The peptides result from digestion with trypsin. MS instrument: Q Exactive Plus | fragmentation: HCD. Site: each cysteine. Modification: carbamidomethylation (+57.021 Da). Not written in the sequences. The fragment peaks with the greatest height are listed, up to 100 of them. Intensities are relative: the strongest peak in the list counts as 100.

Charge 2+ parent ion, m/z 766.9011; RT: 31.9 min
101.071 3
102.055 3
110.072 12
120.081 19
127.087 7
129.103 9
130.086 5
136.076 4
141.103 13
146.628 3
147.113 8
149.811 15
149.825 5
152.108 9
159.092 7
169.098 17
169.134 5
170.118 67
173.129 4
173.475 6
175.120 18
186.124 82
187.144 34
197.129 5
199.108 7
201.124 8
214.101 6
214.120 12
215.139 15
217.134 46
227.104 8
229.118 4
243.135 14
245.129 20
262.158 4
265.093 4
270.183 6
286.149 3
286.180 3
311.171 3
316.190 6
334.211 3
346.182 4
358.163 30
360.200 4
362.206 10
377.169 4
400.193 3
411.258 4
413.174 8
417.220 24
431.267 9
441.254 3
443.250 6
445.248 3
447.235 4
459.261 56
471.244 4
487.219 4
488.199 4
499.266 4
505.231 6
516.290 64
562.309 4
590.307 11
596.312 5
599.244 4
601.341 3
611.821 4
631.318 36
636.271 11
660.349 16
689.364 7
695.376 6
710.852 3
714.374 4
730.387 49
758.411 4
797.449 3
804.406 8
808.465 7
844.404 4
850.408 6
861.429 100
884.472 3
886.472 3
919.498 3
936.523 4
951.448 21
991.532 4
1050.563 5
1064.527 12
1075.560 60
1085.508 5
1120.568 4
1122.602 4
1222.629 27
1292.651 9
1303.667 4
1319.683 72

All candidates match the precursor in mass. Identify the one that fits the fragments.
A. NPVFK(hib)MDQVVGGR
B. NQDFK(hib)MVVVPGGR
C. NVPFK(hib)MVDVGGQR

C
b and y ions matched in the spectrum: 7 for A, 1 for B and 14 for C.

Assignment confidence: 90%
Fragment matches:
- y1 +R, 175.120
- y3 +GQ, 360.200
- y4 +G, 417.220
- y5 +V, 516.290
- y6 +D, 631.318
- y7 +V, 730.387
- y8 +M, 861.429
- y9 +K(hib), 1075.560
- y10 +F, 1222.629
- y10(2+), 611.821
- y11 +P, 1319.683
- y11(2+), 660.349
- b2 +NV, 214.120
- b3 +P, 311.171
- y2-NH3, 286.149
- y4-NH3, 400.193
- y5-NH3, 499.266
- y8-NH3, 844.404
- b7-H2O, 884.472
- a2, 186.124
- int VP-CO, 169.134
- int VP, 197.129
- int PF-CO, 217.134
- int PF, 245.129
- int FK(hib)-CO, 334.211
- int K(hib)M, 346.182
- int FK(hib), 362.206
- int K(hib)MV, 445.248
- int PFK(hib), 459.261
- int PFK(hib)M, 590.307
- Q immonium, 101.071
- F immonium, 120.081